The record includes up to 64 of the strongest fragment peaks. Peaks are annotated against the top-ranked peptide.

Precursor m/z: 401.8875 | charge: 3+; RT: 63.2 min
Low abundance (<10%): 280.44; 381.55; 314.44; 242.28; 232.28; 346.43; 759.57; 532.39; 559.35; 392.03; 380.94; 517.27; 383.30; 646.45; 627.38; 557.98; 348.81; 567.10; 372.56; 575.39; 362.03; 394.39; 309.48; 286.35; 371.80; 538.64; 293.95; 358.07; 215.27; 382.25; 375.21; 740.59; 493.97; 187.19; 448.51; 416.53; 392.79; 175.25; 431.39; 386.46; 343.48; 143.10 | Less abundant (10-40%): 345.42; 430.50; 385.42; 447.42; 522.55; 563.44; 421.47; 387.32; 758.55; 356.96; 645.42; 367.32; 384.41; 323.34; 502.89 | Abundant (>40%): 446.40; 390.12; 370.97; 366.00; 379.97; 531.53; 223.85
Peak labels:
175.25	y1
345.42	y3
446.40	y4
223.85	y4^2
575.39	y5
366.00	y6^2
538.64	y9^2
758.55	b6
379.97	b6^2
430.50	b7^2
370.97	b6-H2O^2
421.47	b7-H2O^2
447.42	y4+i
759.57	b6+i
Proposed peptide: QKSERETAVR, probability 0.45; else PVSFKNADIGR, probability 0.15
Neutral mass: 1202.641 Da

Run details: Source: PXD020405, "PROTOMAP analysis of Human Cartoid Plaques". The biological source of the sample is Homo sapiens. The study compares the proteome of ruptured (ulcerated) regions of human carotid atherosclerotic plaques with stable plaque tissue from the same specimens, using the PROTOMAP approach. Experimental condition: material: carotid atherosclerotic plaque tissue; clinical group: carotid atherosclerosis; method: SDS-PAGE in-gel tryptic digest, label-free LC-MS/MS; fraction: gel band 1. Proteins were proteolysed with trypsin. The fragmentation method was CID. MS2 resolution: low (0.5 m/z tolerance).